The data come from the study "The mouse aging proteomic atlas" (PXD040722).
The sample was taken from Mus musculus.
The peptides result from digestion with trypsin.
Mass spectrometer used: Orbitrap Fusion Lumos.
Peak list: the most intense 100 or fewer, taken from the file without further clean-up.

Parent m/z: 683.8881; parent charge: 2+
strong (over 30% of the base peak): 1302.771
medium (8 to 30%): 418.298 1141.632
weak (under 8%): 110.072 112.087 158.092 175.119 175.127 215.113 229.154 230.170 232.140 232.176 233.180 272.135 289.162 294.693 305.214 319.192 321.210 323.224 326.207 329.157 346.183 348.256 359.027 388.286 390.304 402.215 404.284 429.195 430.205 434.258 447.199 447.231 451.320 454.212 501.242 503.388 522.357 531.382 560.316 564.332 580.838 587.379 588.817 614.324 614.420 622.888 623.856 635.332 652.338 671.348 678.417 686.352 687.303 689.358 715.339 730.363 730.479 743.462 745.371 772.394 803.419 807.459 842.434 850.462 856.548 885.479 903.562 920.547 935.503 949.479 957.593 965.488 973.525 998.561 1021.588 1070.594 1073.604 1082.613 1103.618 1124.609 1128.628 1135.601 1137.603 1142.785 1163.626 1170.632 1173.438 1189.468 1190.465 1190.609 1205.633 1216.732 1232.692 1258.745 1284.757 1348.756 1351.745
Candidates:
- [+304.2071]-LIM[+15.9949]ELTGGGR (prob. 0.99)
Modified residues: a TMTpro tag on the N-terminus and oxidation on M3
Formula: C52[13C]7H104N14[15N]2O18S
Calculated monoisotopic mass: 1365.7611 Da
Explained intensity: 29%
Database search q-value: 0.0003
From protein: Myozenin-1 (Myoz1, Q9JK37)
Protein positions: 18-27
Taxon: Mus musculus
Measured neutral mass: 1365.762 Da
Order taken from the database: none
Ion assignments: {"175.119": "y(1)", "232.140": "y(2)", "289.162": "y(3)", "346.183": "y(4)", "447.231": "y(5)", "560.316": "y(6)", "689.358": "y(7)", "949.479": "y(9)", "418.298": "b(1)", "531.382": "b(2)", "678.417": "b(3)", "807.459": "b(4)", "920.547": "b(5)", "1021.588": "b(6)", "158.092": "y(1)-NH3", "215.113": "y(2)-NH3", "272.135": "y(3)-NH3", "329.157": "y(4)-NH3", "430.205": "y(5)-NH3", "671.348": "y(7)-H2O", "772.394": "y(8)-CH4SO", "885.479": "y(9)-CH4SO", "614.420": "b(3)-CH4SO", "743.462": "b(4)-CH4SO", "856.548": "b(5)-CH4SO", "957.593": "b(6)-CH4SO", "390.304": "a(1)", "503.388": "a(2)", "112.087": "imm R-NH3", "305.214": "intact tag"}